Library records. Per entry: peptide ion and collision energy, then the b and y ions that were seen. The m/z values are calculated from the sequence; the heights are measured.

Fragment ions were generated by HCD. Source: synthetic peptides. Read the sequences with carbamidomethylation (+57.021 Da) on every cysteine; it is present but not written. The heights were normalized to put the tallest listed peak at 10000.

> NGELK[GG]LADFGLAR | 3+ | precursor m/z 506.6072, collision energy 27
172.0717 1899 b2+
175.1190 600 y1+
246.1561 1500 y2+
282.1686 1600 y5++
301.1143 2900 b3+
328.6718 200 b5++
339.6821 300 y6++
359.2401 1500 y3+
375.2007 200 y7++
385.2138 300 b6++
414.1983 1100 b4+
416.2616 10000 y4+
420.7323 200 b7++
431.7427 300 y8++
478.2458 200 b8++
552.8116 2500 y9++
563.3300 6401 y5+
609.3537 3000 y10++
656.3362 1400 b5+
673.8750 300 y11++
678.3569 9199 y6+
702.3857 1100 y12++
749.3940 5000 y7+
769.4203 1100 b6+
840.4574 400 b7+
862.4781 2700 y8+
955.4843 1000 b8+
1104.6160 100 y9+

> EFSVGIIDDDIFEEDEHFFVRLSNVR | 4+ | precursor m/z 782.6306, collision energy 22
277.1183 895 b2+
364.1503 746 b3+
463.2187 298 b4+
633.3243 448 b6+
756.3624 298 y18+++
794.7048 2537 y19+++
824.4155 298 y13++
832.3994 8359 y20+++
870.0941 1493 y21+++
889.1013 10000 y22+++
922.1241 1194 y23+++
951.1348 2090 y24+++
952.1118 1045 b24+++
962.4710 895 y15++
1019.0131 298 y16++
1076.5265 298 y17++
1134.0400 298 y18++
1191.5535 895 y19++
1192.5339 746 b20++

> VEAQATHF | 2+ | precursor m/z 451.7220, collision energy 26
166.0863 200 y1+
229.1183 5498 b2+
300.1554 600 b3+
303.1452 1200 y2+
337.6665 300 y6++
369.1825 100 b7++
404.1928 700 y3+
428.2140 200 b4+
475.2299 1600 y4+
603.2885 1000 y5+
674.3256 10000 y6+
803.3682 2900 y7+

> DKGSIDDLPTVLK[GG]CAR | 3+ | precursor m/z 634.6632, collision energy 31
175.1190 1100 y1+
244.1292 1100 b2+
246.1561 800 y2+
301.1506 400 b3+
324.6660 600 y4++
366.1639 500 b7++
381.2080 2400 y5++
388.1827 300 b4+
406.1867 3701 y3+
422.7060 200 b8++
430.7422 1400 y6++
471.2324 400 b9++
481.2660 200 y7++
501.2667 800 b5+
521.7562 400 b10++
529.7924 10000 y8++
571.2904 100 b11++
586.3344 800 y9++
616.2937 1200 b6+
648.3246 7500 y4+
701.3614 300 y11++
731.3206 5298 b7+
748.9014 100 b13++
757.9034 100 y12++
761.4087 7798 y5+
801.4194 100 y13++
828.9167 100 b14++
829.9302 6401 y14++
844.4047 5200 b8+
860.4771 3301 y6+
864.4352 200 b15++
893.9777 300 y15++
961.5248 3101 y7+
1042.5051 1400 b10+
1058.5775 4299 y8+
1141.5735 800 b11+
1171.6616 200 y9+
1254.6576 200 b12+
1401.7155 100 y11+

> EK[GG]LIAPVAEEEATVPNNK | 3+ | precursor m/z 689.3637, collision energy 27
147.1128 300 y1+
261.1557 600 y2+
372.1878 600 b2+
375.1987 400 y3+
383.7265 800 b6++
433.2607 500 b7++
468.7793 400 b8++
472.2514 10000 y4+
485.2718 400 b3+
533.3006 600 b9++
571.3198 1300 y5+
597.8219 500 b10++
598.3559 700 b4+
662.3432 600 b11++
669.3930 1801 b5+
672.3675 2300 y6+
743.4046 2000 y7+
865.5142 1600 b7+
872.4472 1400 y8+
936.5513 1400 b8+
1001.4898 500 y9+
1065.5939 900 b9+
1130.5323 400 y10+
1194.6365 500 b10+

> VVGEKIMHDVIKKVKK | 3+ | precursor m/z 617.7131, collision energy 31
147.1128 1400 y1+
199.1441 2400 b2+
256.1656 400 b3+
275.2078 1000 y2+
374.2762 500 y3+
385.2082 300 b4+
421.8129 500 y7++
447.7469 100 b8++
479.3264 300 y8++
502.3712 600 y4+
505.2604 1700 b9++
513.3031 100 b5+
547.8558 500 y9++
554.7946 800 b10++
611.3367 400 b11++
613.3761 600 y10++
626.3872 300 b6+
630.4661 900 y5+
669.9182 1000 y11++
675.3841 200 b12++
733.9656 1300 y12++
739.4316 600 b13++
743.5502 800 y6+
757.4277 200 b7+
788.9658 800 b14++
798.4869 400 y13++
826.9976 10000 y14++
842.6186 600 y7+
853.0133 500 b15++
876.5319 1899 y15++
894.4866 200 b8+
957.6455 600 y8+
1009.5135 300 b9+
1094.7045 300 y9+
1221.6660 100 b11+
1225.7449 300 y10+